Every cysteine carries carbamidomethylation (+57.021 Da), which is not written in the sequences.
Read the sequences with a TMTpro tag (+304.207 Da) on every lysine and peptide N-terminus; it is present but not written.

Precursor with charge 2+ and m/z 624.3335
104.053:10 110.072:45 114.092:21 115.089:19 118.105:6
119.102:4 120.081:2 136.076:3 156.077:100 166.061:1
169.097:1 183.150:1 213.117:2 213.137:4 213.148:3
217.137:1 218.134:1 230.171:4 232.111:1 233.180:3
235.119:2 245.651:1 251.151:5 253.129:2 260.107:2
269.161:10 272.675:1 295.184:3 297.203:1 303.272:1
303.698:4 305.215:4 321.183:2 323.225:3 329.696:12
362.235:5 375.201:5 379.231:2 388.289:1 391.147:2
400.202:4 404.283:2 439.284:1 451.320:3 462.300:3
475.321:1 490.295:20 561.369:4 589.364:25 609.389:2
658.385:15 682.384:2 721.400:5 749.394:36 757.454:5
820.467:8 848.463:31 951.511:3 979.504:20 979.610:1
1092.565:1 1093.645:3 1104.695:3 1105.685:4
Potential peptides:
1) GQVCVMIH, 99%
Modifications: only the fixed ones
Theoretical neutral mass: 1246.6487 Da
Mass error: +3.0 ppm
Cleavages seen: 7 of 7
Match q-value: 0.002
Protein match: RNA-splicing ligase RtcB homolog (RTCB, Q9Y3I0)
Taxon: Homo sapiens
Specificity: one end was not made by the enzyme
Order not fixed by the main ion series: none
Peak annotations: 104.05 imm M, 110.07 imm H, 156.08 y_1, 232.11 int VC-28, 251.15 y_2-18, 260.11 int VC, 269.16 y_2, 305.22 whole tag, 362.24 b_1, 391.15 int CVM, 400.20 y_3, 462.30 a_2, 490.30 b_2, 561.37 a_3, 589.36 b_3, 721.40 a_4, 749.39 b_4, 820.47 a_5, 848.46 b_5, 951.51 a_6, 979.50 b_6

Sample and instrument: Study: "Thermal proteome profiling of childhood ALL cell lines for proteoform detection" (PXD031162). Origin (species): Homo sapiens. Sample details: material: cells; health: childhood B cell precursor acute lymphoblastic leukemia; extract: soluble protein after heat treatment; fraction: 55. Proteins were subjected to digestion with trypsin. Note that the data were acquired on Q Exactive HF with HCD fragmentation.